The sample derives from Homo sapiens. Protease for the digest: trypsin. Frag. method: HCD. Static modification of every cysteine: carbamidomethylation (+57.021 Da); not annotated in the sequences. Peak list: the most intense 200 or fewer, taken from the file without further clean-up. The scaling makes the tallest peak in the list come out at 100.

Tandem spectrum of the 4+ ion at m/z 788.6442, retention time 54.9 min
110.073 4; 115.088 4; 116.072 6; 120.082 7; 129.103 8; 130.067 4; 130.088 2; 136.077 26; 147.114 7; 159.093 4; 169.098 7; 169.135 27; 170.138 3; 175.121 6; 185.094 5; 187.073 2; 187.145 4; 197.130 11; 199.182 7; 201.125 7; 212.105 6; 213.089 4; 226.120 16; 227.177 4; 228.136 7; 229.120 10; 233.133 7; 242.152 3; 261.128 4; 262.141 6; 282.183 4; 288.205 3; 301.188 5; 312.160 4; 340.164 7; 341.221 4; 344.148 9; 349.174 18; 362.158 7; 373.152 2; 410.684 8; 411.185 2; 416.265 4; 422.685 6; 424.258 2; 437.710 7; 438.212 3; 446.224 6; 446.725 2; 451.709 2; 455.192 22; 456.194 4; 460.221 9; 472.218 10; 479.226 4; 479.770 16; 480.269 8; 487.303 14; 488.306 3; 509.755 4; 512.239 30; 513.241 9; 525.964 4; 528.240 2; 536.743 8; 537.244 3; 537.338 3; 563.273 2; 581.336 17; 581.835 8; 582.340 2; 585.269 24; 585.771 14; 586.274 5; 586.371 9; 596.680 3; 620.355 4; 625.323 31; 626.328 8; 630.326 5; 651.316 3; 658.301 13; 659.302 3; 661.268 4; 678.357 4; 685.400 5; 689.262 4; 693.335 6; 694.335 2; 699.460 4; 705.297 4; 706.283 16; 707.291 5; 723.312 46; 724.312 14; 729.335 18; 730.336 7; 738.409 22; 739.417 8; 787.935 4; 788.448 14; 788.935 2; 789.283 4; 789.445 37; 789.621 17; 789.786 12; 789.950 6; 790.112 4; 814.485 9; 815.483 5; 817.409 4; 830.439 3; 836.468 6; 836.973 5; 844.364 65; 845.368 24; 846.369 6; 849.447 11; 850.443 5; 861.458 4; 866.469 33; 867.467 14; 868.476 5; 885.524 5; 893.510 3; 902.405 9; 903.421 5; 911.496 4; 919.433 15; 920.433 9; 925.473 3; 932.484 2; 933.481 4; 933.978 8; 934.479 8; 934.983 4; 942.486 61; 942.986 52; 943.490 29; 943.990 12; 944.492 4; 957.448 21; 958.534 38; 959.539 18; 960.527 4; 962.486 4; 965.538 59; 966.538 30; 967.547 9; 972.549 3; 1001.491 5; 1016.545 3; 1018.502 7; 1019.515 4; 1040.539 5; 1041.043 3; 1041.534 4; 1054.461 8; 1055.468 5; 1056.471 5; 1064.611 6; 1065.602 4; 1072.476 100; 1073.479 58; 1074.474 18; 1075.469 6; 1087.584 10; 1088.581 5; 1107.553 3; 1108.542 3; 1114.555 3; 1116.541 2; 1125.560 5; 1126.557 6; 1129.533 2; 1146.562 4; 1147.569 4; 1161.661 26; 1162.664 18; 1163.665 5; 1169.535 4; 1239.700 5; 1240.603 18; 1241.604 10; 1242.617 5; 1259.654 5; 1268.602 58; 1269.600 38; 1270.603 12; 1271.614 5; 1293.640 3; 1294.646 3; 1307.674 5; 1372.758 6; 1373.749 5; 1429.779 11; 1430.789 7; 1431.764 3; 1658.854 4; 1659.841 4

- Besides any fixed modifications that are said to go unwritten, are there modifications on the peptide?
  The answer is no.

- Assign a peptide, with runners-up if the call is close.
  1. DRAEWADIDPVPQNDGPNPVVQIIYSDK | firm, 99%

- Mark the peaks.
  - b9, 1072.476
- b7, 844.364
- y17(2+), 942.486
- y8, 965.538
- b9+i, 1073.479
- b11, 1268.602
- y17(2+)+i, 942.986
- b11+i, 1269.600
- y7, 866.469
- y5, 625.323
- y8+i, 966.538
- y4, 512.239
- y17(2+)+2i, 943.490
- internal-PV-28, 169.135
- Imm-Y, 136.077
- y10, 1161.661
- b10(2+), 585.269
- b7+i, 845.368
- b4-17, 455.192
- y6, 738.409
- b8, 957.448
- b9+2i, 1074.474
- y3, 349.174
- y10+i, 1162.664
- a11, 1240.603
- b6, 729.335
- y10(2+), 581.336
- internal-PQ, 226.120
- y7+i, 867.467
- b10(2+)+i, 585.771
- b5, 658.301
- b11+2i, 1270.603
- y17(2+)+3i, 943.990
- y13, 1429.779
- internal-PV, 197.130
- y7-17, 849.447
- b4, 472.218
- internal-DI, 229.120
- a11+i, 1241.604
- y8+2i, 967.547
- internal-DID, 344.148
- y4+i, 513.241
- y1-18, 129.103
- y10(2+)+i, 581.835
- b9-18, 1054.461
- y17-17(2+), 933.978
- y17-17(2+)+i, 934.479
- b9(2+), 536.743
- y5+i, 626.328
- y6+i, 739.417
- internal-PQN, 340.164
- internal-VQ, 228.136
- internal-II-28, 199.182
- y1, 147.114
- b6+i, 730.336
- internal-DI-28, 201.125
- y13+i, 1430.789
- y9, 1064.611
- y12, 1372.758
- y2, 262.141
- b7+2i, 846.369
- internal-PN, 212.105
- b9+3i, 1075.469
- b7(2+), 422.685
- y7-17+i, 850.443
- b9-18+i, 1055.468
- y10+2i, 1163.665
- a11+2i, 1242.617
- y19(2+), 1040.539
- y7+2i, 868.476
- internal-DP-28, 185.094
- b10(2+)+2i, 586.274
- b11+3i, 1271.614
- b9-18+2i, 1056.471
- y17-18(2+), 933.481
- internal-DPV, 312.160
- internal-VQI, 341.221
- Imm-W, 159.093
- internal-II, 227.177
- y17-17(2+)+2i, 934.983
- y15, 1658.854
- b4-17+i, 456.194
- internal-DP, 213.089
- b10, 1169.535
- b8(2+), 479.226
- internal-PVPQND, 651.316
- internal-QI, 242.152
- b5+i, 659.302
- y19(2+)+i, 1041.043
- internal-PV-28+i, 170.138
- b9(2+)+i, 537.244
- internal-AD, 187.073
- y1-17, 130.088
- internal-PVVQ, 424.258
- y10(2+)+2i, 582.340
- internal-WAD, 373.152